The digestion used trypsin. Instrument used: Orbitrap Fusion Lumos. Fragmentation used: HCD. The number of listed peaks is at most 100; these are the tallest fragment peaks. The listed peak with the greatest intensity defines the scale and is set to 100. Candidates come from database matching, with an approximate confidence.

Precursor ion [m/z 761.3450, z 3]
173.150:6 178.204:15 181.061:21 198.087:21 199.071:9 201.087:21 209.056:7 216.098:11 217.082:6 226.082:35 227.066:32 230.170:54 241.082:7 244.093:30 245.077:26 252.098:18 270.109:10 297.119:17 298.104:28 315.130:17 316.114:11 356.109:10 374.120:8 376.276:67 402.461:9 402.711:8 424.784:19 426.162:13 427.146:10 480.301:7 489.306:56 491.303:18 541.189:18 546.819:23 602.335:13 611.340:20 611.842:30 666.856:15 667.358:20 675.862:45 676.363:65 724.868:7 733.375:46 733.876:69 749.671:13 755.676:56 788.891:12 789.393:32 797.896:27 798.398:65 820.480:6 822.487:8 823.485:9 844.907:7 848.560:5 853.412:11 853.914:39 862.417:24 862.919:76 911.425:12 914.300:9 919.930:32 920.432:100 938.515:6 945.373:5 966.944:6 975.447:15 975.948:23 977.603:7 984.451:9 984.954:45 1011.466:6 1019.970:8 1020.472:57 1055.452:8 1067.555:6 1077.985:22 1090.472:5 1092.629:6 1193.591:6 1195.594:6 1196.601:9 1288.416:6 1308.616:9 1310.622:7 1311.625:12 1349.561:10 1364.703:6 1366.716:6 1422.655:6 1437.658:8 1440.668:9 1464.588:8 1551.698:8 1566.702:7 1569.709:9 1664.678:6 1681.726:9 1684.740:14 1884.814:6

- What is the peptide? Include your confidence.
  QDAEDEEDEEDEK[TMT6plex]DK[TMT6plex] (99%)

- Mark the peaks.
  376.276 -> y1 +K[TMT6plex], 491.303 -> y2 +D, 848.560 -> y3 +K[TMT6plex], 424.784 -> y3++, 977.603 -> y4 +E, 489.306 -> y4++, 1092.629 -> y5 +D, 546.819 -> y5++, 611.340 -> y6++ +E, 675.862 -> y7++ +E, 733.375 -> y8++ +D, 797.896 -> y9++ +E, 862.417 -> y10++ +E, 919.930 -> y11++ +D, 984.451 -> y12++ +E, 1019.970 -> y13++ +A, 244.093 -> b2 +QD, 315.130 -> b3 +A, 480.301 -> y4-H2O++, 602.335 -> y6-H2O++, 666.856 -> y7-H2O++, 724.868 -> y8-NH3++, 788.891 -> y9-H2O++, 853.412 -> y10-H2O++, 911.425 -> y11-NH3++, 975.447 -> y12-H2O++, 975.948 -> y12-NH3++, 1011.466 -> y13-NH3++, 226.082 -> b2-H2O, 227.066 -> b2-NH3, 297.119 -> b3-H2O, 298.104 -> b3-NH3, 426.162 -> b4-H2O, 427.146 -> b4-NH3, 541.189 -> b5-H2O, 914.300 -> b8-H2O, 945.373 -> b14-NH3++, 216.098 -> a2, 755.676 -> precursor-NH3+++, 201.087 -> internal-AE, 217.082 -> internal-ED-CO, 245.077 -> internal-ED, 316.114 -> internal-DAE, 356.109 -> internal-EDE-H2O, 374.120 -> internal-EDE, 230.170 -> tag ion, 611.842 -> y6++ isotope, 667.358 -> y7-H2O++ isotope, 676.363 -> y7++ isotope, 733.876 -> y8++ isotope